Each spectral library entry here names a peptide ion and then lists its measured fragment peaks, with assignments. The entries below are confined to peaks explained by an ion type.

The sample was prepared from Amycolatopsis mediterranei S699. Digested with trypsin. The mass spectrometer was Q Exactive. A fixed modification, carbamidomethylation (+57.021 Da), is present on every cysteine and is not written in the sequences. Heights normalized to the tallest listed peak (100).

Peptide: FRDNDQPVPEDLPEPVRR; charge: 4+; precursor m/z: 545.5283
169.13 18 internal PV-CO
175.12 17 y1
197.13 4 internal PV
199.11 5 internal PE-CO
227.10 2 internal PE
258.12 4 b4-H2O²⁺
324.64 7 b5²⁺
342.13 11 internal PED
377.22 5 y6²⁺
380.16 2 b6-NH3²⁺
388.67 8 b6²⁺
403.22 6 y10³⁺
428.68 2 b7-NH3²⁺
433.76 24 y7²⁺
437.20 5 b7²⁺
455.22 4 internal PEDL
491.28 6 y8²⁺
527.34 5 y4
555.80 4 y9²⁺
579.33 2 internal PEPVR
595.81 4 y10-NH3²⁺
604.32 100 y10²⁺
648.27 17 b5
702.39 13 y12²⁺
736.41 6 y6-NH3
753.43 5 y6
776.33 51 b6
Confidence: almost certain

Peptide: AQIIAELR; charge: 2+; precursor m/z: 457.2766
84.04 6 imm(E-H2O)
86.10 92 imm(L/I)
101.07 5 imm(Q)
102.05 4 imm(E)
175.12 24 y1
183.08 28 b2-NH3
200.10 100 b2
242.15 16 internal QI
288.20 25 y2
313.19 7 b3
412.75 6 y7-H2O²⁺
488.28 37 y4
601.37 59 y5
714.45 76 y6
Confidence: almost certain

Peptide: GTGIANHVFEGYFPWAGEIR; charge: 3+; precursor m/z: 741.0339
159.08 4 b2
159.09 3 imm(W)
175.12 6 y1
256.14 4 internal PW-CO
284.14 5 internal PW
288.20 16 y2
355.18 3 internal PWA
414.72 37 y7²⁺
474.27 15 y4
545.30 30 y5
731.38 22 y6
828.43 100 y7
975.50 5 y8
1026.49 5 b10
1083.51 14 b11
1246.57 15 b12
1393.63 5 b13
Confidence: almost certain

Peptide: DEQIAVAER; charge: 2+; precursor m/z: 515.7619
72.08 11 imm(V)
84.04 28 imm(E-H2O)
86.10 63 imm(L/I)
88.04 9 a1
101.07 63 imm(Q)
102.06 12 imm(E)
175.12 40 y1
217.08 44 a2
245.08 38 b2
355.12 8 b3-H2O
373.13 37 b3
375.20 33 y3
384.72 17 y7-H2O²⁺
474.27 29 y4
507.25 10 prec-NH3²⁺
545.30 100 y5
658.39 57 y6
769.42 10 y7-NH3
786.44 23 y7
Confidence: almost certain

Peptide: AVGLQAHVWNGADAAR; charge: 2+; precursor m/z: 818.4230
143.12 21 a2
171.11 11 b2
175.12 25 y1
228.13 34 b3
299.17 8 internal GLQ
313.22 18 a4
317.19 44 y3
341.22 11 b4
469.27 6 b5
548.77 19 y10²⁺
560.28 20 y6
639.81 7 y12-NH3²⁺
674.32 28 y7
677.37 25 b7
733.36 35 y14²⁺
748.44 7 a8
776.44 32 b8
809.91 8 prec-NH3²⁺
860.40 100 y8
959.47 64 y9
1096.52 73 y10
1167.56 57 y11
1295.62 11 y12
Confidence: almost certain